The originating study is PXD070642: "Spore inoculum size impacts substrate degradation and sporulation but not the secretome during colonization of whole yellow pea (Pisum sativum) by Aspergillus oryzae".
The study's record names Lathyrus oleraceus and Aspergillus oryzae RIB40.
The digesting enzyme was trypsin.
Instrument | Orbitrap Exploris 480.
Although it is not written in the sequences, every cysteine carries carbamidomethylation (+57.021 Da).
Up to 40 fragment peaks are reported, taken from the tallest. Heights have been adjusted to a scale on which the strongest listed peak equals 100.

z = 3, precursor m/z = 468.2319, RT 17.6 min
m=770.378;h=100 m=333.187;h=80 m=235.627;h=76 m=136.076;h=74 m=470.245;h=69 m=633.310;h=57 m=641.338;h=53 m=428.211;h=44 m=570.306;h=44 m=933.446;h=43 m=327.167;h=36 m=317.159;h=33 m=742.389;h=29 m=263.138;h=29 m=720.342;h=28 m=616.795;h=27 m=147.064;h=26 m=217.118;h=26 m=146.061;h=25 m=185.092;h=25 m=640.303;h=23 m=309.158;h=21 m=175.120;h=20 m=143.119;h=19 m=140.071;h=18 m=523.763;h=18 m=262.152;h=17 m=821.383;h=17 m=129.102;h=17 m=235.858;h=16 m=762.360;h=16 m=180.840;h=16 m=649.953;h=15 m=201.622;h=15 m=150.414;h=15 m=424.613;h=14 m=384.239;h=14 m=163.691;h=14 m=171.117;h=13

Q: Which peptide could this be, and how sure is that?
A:
1) RGLGEGAEYHASR (99%)

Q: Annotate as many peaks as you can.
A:
175.120 → y1
262.152 → y2
333.187 → y3
470.245 → y4
235.627 → y4^2
633.310 → y5
317.159 → y5^2
762.360 → y6
384.239 → b4
570.306 → b6
641.338 → b7
770.378 → b8
933.446 → b9
742.389 → a8
136.076 → immonium Y

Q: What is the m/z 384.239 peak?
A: mz=384.239; ion=b4; description=the first 4 residues (RGLG), charge 1+

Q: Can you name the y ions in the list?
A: y1, y2, y3, y4, y5 and y6.